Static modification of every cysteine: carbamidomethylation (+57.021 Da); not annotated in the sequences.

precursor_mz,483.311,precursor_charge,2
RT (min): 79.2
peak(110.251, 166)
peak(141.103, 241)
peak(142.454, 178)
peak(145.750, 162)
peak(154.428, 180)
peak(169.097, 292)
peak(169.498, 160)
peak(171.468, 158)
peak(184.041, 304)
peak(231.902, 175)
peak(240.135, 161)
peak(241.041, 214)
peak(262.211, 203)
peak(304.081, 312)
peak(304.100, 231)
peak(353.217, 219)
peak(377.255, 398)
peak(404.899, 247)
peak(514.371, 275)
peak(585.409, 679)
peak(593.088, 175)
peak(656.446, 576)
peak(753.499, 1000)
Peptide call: [Acetyl]-AVPAALILR
Est. probability: 0.99
Explained intensity: 57% | Backbone bonds with an ion: 4 of 8 | Source protein: COMM domain-containing protein 10 (COMMD10, Q9Y6G5) | Species: Homo sapiens
Peak identities:
internal PA-CO 141.103
internal PA 169.097
internal PAA 240.135
internal PAAL 353.217
y7++ 377.255
y4 514.371
y5 585.409
y6 656.446
y7 753.499

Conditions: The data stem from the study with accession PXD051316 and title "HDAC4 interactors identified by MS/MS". The biological source of the sample is Homo sapiens. Sample details: strain: SK-LMS-1; material: cell lysate; genotype: HDAC4-GFP expression; treatment: HDAC4-GFP pull-down (GFP-Trap beads); extract: immunoprecipitate, in-gel trypsin digest; method: nano LC-MS/MS, Top20 data-dependent acquisition. Protein cleavage by trypsin. Peptide fragmentation: HCD.